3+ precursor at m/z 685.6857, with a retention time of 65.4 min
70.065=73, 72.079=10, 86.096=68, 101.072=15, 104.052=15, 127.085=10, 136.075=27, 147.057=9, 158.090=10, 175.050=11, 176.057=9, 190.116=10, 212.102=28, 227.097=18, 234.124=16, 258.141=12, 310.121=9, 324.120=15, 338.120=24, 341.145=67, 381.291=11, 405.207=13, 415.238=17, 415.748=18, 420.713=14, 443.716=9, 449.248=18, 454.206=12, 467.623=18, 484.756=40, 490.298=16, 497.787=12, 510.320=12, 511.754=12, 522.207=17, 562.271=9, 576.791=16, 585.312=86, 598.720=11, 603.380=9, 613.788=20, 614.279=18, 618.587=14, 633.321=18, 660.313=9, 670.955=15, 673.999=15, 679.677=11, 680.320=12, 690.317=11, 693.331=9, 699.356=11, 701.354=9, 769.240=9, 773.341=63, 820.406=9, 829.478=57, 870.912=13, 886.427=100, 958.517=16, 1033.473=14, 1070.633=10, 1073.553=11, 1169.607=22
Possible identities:
- DRLDSADIPNEPELTTIR (fairly confident)
Theoretical neutral mass: 2054.0280 Da; Bond coverage: 6 of 17; Protein's organism: Haloferax mediterranei; Precursor neutral mass: 2054.035 Da; Residues the ladder does not order: D1-D7, P9-N10, P12-E13, T15-R18
Identified fragments: 70.07 -> imm. P, 86.10 -> imm. L/I, 158.09 -> y1-17, 212.10 -> int PN, 341.15 -> int PNE, 415.24 -> y7^2+, 443.72 -> b8^2+, 490.30 -> y4, 576.79 -> y10-17^2+, 585.31 -> y10^2+, 603.38 -> y5, 613.79 -> b11^2+, 679.68 -> precursor-18^3+, 680.32 -> int PNEPEL, 773.34 -> b7, 829.48 -> y7, 886.43 -> b8, 958.52 -> y8, 1169.61 -> y10

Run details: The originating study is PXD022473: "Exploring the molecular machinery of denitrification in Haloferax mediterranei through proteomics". The material is from Haloferax mediterranei ATCC 33500. Sample conditions: strain: R-4 (ATCC 33500); material: membrane fraction (detergent micelles); genotype: wild type; treatment: anaerobic with 50 mM nitrate (denitrifying); time: 6 days anaerobic incubation; medium: 20% salt water with 0.5% yeast extract; extract: Triton X-100 solubilised membrane proteins; method: reversed-phase peptide LC, positive ESI QTOF, Auto MS/MS. Digest: trypsin. Fragmentation = CID.